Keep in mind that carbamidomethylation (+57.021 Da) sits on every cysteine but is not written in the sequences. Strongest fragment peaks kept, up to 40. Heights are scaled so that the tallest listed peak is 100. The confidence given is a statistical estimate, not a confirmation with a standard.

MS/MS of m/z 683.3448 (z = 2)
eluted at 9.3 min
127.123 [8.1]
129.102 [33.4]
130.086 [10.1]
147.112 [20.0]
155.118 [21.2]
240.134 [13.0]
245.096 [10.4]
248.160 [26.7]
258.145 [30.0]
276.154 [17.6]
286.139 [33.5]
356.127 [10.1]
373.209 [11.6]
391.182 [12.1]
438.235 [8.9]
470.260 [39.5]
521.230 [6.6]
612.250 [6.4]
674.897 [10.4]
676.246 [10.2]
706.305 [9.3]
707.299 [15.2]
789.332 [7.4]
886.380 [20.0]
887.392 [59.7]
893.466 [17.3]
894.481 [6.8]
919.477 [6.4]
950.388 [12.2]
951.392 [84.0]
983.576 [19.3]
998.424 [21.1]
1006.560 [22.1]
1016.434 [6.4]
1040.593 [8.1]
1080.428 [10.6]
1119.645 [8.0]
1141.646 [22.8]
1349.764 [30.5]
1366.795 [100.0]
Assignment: GDKFWVYPPEK (highly likely)
Theoretical neutral mass: 1364.6765 Da | Matched intensity: 20% | Cleavages seen: 4 of 10 | Stretches of unproven order: G1-Y7
Labelled peaks: 129.10 = y1-H2O, 130.09 = y1-NH3, 147.11 = y1, 258.15 = y2-H2O, 276.15 = y2, 373.21 = y3, 470.26 = y4

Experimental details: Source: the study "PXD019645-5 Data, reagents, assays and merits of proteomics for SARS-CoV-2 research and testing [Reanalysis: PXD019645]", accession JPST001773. Proteolytic enzyme: trypsin. The data come from Orbitrap Fusion Lumos.